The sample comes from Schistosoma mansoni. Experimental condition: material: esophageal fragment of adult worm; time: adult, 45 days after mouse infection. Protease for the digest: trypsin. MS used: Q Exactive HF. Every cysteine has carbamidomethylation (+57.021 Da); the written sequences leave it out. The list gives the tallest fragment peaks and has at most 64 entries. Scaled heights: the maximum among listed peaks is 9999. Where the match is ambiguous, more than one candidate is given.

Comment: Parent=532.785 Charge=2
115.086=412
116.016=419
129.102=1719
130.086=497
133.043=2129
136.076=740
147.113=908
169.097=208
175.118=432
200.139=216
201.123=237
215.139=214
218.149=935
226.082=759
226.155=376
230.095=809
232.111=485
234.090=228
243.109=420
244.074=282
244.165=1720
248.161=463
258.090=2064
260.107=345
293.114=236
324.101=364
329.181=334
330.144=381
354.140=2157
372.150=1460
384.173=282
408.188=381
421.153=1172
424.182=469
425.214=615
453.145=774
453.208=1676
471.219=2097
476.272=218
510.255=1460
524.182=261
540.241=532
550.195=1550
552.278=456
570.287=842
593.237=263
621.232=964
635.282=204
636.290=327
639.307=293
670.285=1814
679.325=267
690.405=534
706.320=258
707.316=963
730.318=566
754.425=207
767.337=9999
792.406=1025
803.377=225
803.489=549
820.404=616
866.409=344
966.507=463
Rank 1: CTLTIIDTK [probable]
Modifications: only the fixed ones
Formula: C45H81N11O16S
Monoisotopic mass: 1063.5583 Da
Intensity explained: 14%
Backbone bonds with an ion: 5 of 8
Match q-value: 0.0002
Observed mass: 1063.555 Da
Order not fixed by the main ion series: C1-T2, T4-I5, I6-D7
Explained peaks: 147.113 (y1); 248.161 (y2); 476.272 (y4); 690.405 (y6); 803.489 (y7); 129.102 (y1-H2O); 130.086 (y1-NH3); 244.074 (b2-H2O); 133.043 (a1); 234.090 (a2)
Probable second peptide in the scan: ENQVVCVPCYEAK (3+), giving 218.149 (y2); 372.150 (b3); 471.219 (b4); 510.255 (y4); 570.287 (b5); 670.285 (y5); 730.318 (b6); 767.337 (y6); 866.409 (y7)